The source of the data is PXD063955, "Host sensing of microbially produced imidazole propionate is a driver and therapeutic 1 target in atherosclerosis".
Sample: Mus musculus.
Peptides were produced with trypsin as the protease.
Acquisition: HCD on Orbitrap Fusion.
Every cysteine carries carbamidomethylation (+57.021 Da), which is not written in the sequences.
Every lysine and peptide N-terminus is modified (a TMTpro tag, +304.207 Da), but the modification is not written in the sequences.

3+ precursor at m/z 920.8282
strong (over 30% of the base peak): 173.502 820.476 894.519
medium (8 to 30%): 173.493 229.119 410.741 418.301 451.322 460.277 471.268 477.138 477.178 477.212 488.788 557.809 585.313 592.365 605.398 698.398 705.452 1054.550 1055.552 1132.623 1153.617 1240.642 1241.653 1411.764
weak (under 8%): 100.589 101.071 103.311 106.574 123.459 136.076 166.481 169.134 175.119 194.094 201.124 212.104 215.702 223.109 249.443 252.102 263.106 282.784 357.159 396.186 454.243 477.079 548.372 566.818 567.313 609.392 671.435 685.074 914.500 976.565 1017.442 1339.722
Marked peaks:
| m/z | ion |
|---|---|
| 820.476 | b5 |
| 894.519 | y8 |
| 1055.552 | y9 M+1 |
| 1054.550 | y9 |
| 1241.653 | y11 M+1 |
| 1240.642 | y11 |
| 471.268 | y4 |
| 705.452 | b4 |
| 1153.617 | y10 |
| 1132.623 | b9-H2O |
| 585.313 | y5 |
| 592.365 | b3 |
| 698.398 | y6 |
| 175.119 | y1 |
| 357.159 | VCP internal |
| 976.565 | b7 |
| 1339.722 | y12 |
| 454.243 | y4-NH3 |
| 101.071 | immonium Q |
Proposed peptide: SSILDVGSSVTAVSVCPVLNPAQR - 0.90
Chemical formula: C112[13C]7H203N31[15N]2O39S | Precursor error: -6.7 ppm | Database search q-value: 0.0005 | Protein: Elongator complex protein 2 (Elp2, Q91WG4) | Position in protein: 714-737 | Protein's organism: Mus musculus | Neutral mass: 2759.463 Da